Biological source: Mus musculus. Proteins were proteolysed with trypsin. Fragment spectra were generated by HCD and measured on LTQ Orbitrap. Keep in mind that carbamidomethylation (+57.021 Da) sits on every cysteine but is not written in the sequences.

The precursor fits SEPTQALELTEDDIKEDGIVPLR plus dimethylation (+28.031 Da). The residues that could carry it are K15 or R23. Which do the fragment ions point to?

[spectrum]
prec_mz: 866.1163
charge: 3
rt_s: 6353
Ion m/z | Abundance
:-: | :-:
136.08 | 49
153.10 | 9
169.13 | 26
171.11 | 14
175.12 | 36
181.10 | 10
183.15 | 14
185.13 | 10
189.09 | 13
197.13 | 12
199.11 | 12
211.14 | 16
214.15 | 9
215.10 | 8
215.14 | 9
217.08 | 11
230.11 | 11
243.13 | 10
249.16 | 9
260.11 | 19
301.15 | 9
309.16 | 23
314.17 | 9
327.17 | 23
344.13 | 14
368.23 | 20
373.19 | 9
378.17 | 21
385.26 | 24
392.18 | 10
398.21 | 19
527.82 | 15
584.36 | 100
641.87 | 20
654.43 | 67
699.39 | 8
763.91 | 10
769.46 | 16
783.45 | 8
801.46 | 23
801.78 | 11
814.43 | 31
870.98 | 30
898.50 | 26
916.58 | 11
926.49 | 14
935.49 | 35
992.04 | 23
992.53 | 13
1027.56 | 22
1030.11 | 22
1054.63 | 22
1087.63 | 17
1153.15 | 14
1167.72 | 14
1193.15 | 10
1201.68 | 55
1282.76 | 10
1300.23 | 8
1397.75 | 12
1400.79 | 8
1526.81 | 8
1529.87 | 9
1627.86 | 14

The site is K15, that is, SEPTQALELTEDDIK[+28.0313]EDGIVPLR. K15 fits y1 at 175.12, y6 at 654.43 and y8 at 898.50; the alternative, R23, fails to.

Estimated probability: 90%
Peak identities:
ion	m/z
internal VP-CO	169.13
internal GI	171.11
y1	175.12
internal PT-H2O	181.10
internal PL-CO	183.15
internal AL	185.13
a2	189.09
internal VP	197.13
internal PT	199.11
internal PL	211.14
internal LT	215.14
b2	217.08
internal TQ	230.11
internal LE	243.13
internal TQA	301.15
internal PTQ-H2O	309.16
internal ALE	314.17
internal PTQ	327.17
y3-NH3	368.23
y3	385.26
internal PTQA	398.21
y9(2+)	527.82
y10(2+)	584.36
y11(2+)	641.87
y6	654.43
y12(2+)	699.39
y13(2+)	763.91
y7	769.46
y14(2+)	814.43
y15(2+)	870.98
y8	898.50
y16-H2O(2+)	926.49
y16(2+)	935.49
y17(2+)	992.04
y18(2+)	1027.56
y9	1054.63
y10	1167.72
y13	1526.81
y14	1627.86